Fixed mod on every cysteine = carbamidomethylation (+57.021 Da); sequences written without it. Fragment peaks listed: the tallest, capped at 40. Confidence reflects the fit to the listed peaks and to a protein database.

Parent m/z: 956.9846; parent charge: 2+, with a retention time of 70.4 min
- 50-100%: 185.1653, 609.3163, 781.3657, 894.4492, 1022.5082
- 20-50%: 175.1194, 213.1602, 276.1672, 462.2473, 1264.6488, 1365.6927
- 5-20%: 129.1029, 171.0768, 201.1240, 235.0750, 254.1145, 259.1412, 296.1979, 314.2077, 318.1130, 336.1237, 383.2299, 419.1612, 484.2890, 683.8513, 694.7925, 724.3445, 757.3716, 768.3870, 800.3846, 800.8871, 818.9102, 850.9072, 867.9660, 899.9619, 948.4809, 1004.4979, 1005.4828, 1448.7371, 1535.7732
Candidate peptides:
1. LVTSM(ox)TK(gg)QLGDFWTR (confidence 99%)
Chemical formula: C84H133N23O26S | Theoretical neutral mass: 1911.9513 Da | Precursor neutral mass: 1911.955 Da
Assignments: 175.1194 (y1), 185.1653 (a2), 201.1240 (internal VT), 213.1602 (b2), 235.0750 (internal SM(ox)), 259.1412 (y2-NH3), 276.1672 (y2), 296.1979 (b3-H2O), 314.2077 (b3), 318.1130 (internal TSM(ox)-H2O), 336.1237 (internal TSM(ox)), 383.2299 (b4-H2O), 462.2473 (y3), 484.2890 (internal K(gg)QL), 609.3163 (y4), 724.3445 (y5), 768.3870 (y12-CH4SO 2+), 781.3657 (y6), 800.3846 (y12 2+), 800.8871 (y12 2+ 13C), 818.9102 (y13-CH4SO 2+), 850.9072 (y13 2+), 894.4492 (y7), 948.4809 (parent-NH3 2+), 1004.4979 (y8-H2O), 1005.4828 (y8-NH3), 1022.5082 (y8), 1264.6488 (y9), 1365.6927 (y10), 1448.7371 (y11-CH4SO), 1535.7732 (y12-CH4SO)

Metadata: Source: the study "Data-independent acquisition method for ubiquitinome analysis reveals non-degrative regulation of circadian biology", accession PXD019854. In terms of species, the sample is from Homo sapiens. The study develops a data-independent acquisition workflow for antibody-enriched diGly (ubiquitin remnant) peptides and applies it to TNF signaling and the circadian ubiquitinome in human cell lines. Recorded for this sample: strain: U2OS; material: cells; treatment: MG132 (proteasome inhibitor); dose: 10 µM; time: 4 h; medium: DMEM with 10% fetal bovine serum; extract: diGly (K-ε-GG) antibody enrichment; fraction: pool P1. Cleavage enzyme: trypsin. MS instrument: Q Exactive | fragmentation: HCD.